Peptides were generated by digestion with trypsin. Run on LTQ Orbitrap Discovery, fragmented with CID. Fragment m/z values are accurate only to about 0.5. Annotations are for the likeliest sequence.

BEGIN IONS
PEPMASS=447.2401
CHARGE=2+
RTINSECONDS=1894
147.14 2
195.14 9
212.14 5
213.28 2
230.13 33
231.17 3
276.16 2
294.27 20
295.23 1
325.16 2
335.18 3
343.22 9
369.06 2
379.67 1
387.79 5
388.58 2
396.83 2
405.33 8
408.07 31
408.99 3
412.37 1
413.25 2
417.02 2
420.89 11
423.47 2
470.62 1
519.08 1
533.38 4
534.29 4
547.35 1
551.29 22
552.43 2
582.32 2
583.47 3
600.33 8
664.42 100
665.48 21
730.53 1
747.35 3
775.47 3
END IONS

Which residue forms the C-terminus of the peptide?
It is lysine (K).

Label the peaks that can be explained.
147.14: y1; 294.27: y2; 551.29: y4; 664.42: y5; 396.83: y6^2+; 230.13: b2; 343.22: b3; 600.33: b5; 747.35: b6; 405.33: y3-H2O; 533.38: y4-H2O; 534.29: y4-NH3; 775.47: y6-NH3; 212.14: b2-H2O; 325.16: b3-H2O; 582.32: b5-H2O; 552.43: y4 13C; 665.48: y5 13C

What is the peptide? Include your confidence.
1. TQIQEFK (prob. 99%)

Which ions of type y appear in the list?
y1, y2, y4, y5 and y6.

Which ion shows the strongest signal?
Ion: y5. m/z: 664.42. Corresponds to the last 5 residues (IQEFK), charge 1+.